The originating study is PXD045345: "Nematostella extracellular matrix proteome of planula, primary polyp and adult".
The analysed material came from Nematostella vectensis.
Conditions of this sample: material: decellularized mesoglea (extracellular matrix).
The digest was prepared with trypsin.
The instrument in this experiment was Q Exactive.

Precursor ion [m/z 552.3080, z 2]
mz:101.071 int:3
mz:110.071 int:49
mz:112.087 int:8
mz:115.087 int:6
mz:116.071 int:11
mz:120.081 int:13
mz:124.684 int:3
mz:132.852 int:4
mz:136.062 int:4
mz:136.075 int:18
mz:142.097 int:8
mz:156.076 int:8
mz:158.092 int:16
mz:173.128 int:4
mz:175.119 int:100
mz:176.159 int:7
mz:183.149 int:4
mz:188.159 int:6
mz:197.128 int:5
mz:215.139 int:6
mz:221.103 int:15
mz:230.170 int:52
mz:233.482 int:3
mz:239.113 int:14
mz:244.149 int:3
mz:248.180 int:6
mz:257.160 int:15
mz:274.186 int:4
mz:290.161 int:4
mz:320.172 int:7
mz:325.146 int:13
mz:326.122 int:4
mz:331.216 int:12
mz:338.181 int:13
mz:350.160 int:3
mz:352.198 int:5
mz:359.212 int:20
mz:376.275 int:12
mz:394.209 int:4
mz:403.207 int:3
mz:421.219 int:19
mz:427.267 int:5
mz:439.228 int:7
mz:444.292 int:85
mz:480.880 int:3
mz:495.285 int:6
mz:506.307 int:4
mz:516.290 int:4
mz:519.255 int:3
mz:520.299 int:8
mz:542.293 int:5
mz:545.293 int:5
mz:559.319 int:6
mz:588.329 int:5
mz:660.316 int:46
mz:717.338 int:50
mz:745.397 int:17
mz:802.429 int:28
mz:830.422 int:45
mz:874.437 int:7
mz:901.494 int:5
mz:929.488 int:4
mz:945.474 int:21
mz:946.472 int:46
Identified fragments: y(1) (175.119), y(2) (274.186), y(4) (444.292), y(5) (559.319), y(6) (745.397), b(1) (359.212), b(2) (545.293), b(3) (660.316), b(4) (717.338), b(5) (830.422), b(6) (929.488), y(1)-17 (158.092), y(2)-17 (257.160), y(4)-17 (427.267), y(5)-17 (542.293), a(1) (331.216), a(5) (802.429), a(6) (901.494), imm(R-17) (112.087), cleaved tag (230.170)
Best hit: (tmt)-EWDGLVR
Confidence: 99%
Mods: a TMT 6/10/11-plex tag on the N-terminus
Elemental formula: C47[13C]4H79N12[15N]O14
Calculated mass: 1102.5974 Da
Mass error: +3.7 ppm
Matched intensity: 56%
Cleavages seen: 6 of 6
Observed mass: 1102.601 Da